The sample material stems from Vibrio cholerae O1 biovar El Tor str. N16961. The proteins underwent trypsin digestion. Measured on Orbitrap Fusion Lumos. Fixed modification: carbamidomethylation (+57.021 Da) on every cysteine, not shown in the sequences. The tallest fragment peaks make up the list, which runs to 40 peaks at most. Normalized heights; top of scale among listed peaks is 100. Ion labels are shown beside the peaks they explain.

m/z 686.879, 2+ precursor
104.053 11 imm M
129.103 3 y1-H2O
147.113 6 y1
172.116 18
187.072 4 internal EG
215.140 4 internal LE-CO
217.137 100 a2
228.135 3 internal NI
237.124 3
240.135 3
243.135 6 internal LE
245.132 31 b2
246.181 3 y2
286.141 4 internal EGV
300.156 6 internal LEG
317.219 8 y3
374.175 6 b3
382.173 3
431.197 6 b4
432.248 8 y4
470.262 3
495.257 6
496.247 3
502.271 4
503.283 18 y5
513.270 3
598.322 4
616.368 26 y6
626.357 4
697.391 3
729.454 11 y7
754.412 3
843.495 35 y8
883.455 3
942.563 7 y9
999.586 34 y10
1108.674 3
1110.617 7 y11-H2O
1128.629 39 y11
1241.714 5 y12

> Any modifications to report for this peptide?
None.

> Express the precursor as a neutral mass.
By the relation M = (m/z − 1.00728) × 2, M is 1371.743 Da.

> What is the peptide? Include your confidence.
MLEGVNILADAVK
Confidence: very high, 99%